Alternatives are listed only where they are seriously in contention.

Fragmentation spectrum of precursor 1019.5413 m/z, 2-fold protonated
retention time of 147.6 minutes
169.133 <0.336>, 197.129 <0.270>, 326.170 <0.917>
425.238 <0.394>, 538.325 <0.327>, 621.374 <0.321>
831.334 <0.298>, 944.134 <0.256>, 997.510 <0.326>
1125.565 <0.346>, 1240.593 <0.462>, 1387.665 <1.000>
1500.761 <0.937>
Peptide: VPVEIIFDQGFGDVFVTR (prob. 90%)
Calculated mass: 2037.0571 Da
Neutral mass: 2037.068 Da
Stretches of unproven order: V1-P2, V3-E4, G10-D13, V14-R18
Peaks accounted for: a2 at 169.133; b2 at 197.129; int PVE at 326.170; b4 at 425.238; b5 at 538.325; y5 at 621.374; y9 at 997.510; y10 at 1125.565; y11 at 1240.593; y12 at 1387.665; y13 at 1500.761

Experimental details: The sample under study is from Chlamydomonas reinhardtii. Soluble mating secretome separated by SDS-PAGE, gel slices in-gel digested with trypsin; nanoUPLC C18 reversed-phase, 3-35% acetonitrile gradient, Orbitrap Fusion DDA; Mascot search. Protein digestion was performed with trypsin. Instrument: Orbitrap Fusion.